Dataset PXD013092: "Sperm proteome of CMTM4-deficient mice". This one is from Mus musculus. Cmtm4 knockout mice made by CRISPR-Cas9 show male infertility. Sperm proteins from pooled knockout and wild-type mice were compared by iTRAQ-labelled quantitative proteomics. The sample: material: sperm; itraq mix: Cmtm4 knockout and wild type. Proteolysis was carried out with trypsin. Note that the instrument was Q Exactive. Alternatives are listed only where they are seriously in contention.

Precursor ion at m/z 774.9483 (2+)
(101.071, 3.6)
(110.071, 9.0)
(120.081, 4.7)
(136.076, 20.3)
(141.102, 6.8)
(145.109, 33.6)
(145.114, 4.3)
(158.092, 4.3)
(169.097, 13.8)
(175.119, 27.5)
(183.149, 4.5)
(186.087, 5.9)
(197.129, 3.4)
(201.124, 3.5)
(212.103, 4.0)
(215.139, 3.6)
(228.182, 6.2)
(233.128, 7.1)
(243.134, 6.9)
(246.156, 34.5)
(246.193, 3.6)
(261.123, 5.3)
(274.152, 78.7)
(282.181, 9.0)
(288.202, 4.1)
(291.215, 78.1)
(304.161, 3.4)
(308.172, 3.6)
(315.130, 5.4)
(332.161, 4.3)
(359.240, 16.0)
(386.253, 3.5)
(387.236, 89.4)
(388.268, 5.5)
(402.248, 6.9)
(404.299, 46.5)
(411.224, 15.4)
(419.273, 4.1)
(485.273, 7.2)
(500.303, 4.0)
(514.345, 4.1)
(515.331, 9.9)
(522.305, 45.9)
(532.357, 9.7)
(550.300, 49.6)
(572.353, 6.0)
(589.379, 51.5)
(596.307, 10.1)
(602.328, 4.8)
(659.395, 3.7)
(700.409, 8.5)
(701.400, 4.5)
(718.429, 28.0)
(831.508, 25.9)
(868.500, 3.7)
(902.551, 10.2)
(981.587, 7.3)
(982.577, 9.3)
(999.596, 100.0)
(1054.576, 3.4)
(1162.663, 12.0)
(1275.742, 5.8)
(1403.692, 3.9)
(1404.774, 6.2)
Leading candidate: (+144.10)-ELYPALEGQLK(+144.10)
Estimated confidence: almost certain, 99%
Also possible: -
Molecular formula: C66[13C]6H117N15[15N]2O20
Calculated mass: 1547.8803 Da
Matched intensity: 87%
Taxon: Mus musculus
Annotated peaks: 101.071 immonium Q | 136.076 immonium Y | 141.102 internal PA-28 | 145.109 whole tag | 158.092 internal GQ-28 | 169.097 internal PA | 186.087 internal GQ | 215.139 internal LE-28 | 233.128 internal YP-28 | 243.134 internal LE | 246.156 a1 | 261.123 internal YP | 274.152 b1 | 282.181 internal PAL | 291.215 y1 | 315.130 internal EGQ | 332.161 internal YPA | 359.240 a2 | 387.236 b2 | 404.299 y2 | 411.224 internal PALE | 500.303 y8(2+) | 514.345 y3-18 | 515.331 y3-17 | 522.305 a3 | 532.357 y3 | 550.300 b3 | 572.353 y4-17 | 589.379 y4 | 596.307 internal PALEGQ | 700.409 y5-18 | 701.400 y5-17 | 718.429 y5 | 831.508 y6 | 902.551 y7 | 981.587 y8-18 | 982.577 y8-17 | 999.596 y8 | 1162.663 y9 | 1275.742 y10